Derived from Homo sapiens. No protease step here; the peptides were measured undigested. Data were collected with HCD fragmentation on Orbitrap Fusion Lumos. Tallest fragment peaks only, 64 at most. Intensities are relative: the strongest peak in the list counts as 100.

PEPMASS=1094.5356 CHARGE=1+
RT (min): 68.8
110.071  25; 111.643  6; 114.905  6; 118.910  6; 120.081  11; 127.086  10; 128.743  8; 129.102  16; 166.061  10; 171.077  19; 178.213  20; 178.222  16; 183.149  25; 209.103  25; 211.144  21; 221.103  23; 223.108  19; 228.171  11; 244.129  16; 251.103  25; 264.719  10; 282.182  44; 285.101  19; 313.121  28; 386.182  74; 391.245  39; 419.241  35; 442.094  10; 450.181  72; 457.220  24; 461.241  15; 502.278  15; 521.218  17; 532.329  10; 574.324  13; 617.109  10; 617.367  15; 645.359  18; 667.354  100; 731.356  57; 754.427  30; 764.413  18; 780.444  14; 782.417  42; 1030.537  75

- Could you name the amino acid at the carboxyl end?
  Phenylalanine (F).

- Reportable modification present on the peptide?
  Yes, the peptide is modified: oxidation on M8.

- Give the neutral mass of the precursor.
  Evaluating 1 × (m/z − 1.00728) gives 1093.528 Da.

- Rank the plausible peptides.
  SYLPLAHM(+15.99)F (0.99)

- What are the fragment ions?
  immonium H 110.071, immonium F 120.081, a2 223.108, b2 251.103, internal PLA 282.182, y2 313.121, y3-CH4SO 386.182, internal PLAH 419.241, y3 450.181, y4-CH4SO 457.220, b4 461.241, y4 521.218, b5 574.324, a6 617.367, b6 645.359, y6-CH4SO 667.354, y6 731.356, a7 754.427, b7-H2O 764.413, y7-CH4SO 780.444, b7 782.417, parent-CH4SO 1030.537

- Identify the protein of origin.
  Long-chain-fatty-acid--CoA ligase 5 (ACSL5, Q9ULC5), residues 303 to 311.

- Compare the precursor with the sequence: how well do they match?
  The m/z calculates to 1094.5339, so the error is +1.5 ppm.